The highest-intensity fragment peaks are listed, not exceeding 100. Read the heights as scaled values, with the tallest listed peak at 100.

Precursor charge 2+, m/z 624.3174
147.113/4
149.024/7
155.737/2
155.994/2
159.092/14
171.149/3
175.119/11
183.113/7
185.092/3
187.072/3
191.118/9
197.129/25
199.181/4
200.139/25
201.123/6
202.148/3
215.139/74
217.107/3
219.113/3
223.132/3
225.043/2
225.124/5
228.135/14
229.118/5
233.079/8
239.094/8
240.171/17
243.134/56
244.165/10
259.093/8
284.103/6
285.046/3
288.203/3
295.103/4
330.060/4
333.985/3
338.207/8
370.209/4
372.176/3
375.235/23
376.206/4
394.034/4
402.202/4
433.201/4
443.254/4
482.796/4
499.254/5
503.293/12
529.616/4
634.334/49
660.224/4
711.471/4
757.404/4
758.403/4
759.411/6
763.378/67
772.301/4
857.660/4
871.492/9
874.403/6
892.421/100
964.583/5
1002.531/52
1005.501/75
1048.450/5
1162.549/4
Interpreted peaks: y1+ +R (175.119) | y2+ +L (288.203) | y3+ +S (375.235) | y4+ +Q (503.293) | y5+ +M (634.334) | y6+ +E (763.378) | y7+ +E (892.421) | y8+ +L (1005.501) | b2+ +EL (243.134) | y7-H2O+ (874.403) | b2-H2O+ (225.124) | b3-H2O+ (338.207) | a2+ (215.139) | internal SL-H2O (183.113) | internal SL (201.123) | internal EE (259.093) | internal LEE (372.176)
Shortlist:
1. ELLEEMQSLR (very strong)
PTMs: none | Elemental formula: C52H90N14O19S | Precursor error: -2.0 ppm | Organism: Mus musculus | Neutral mass: 1246.620 Da

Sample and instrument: Sample organism: Mus musculus. Experimental condition: material: RNA pull-down eluate from differentiated neuronal cell lysate; extract: desthiobiotinylated RNA affinity purification. Enzyme used for proteolysis: trypsin. Analysis was carried out on Q Exactive HF. The software merged each recognised isotope cluster into one peak at charge 1.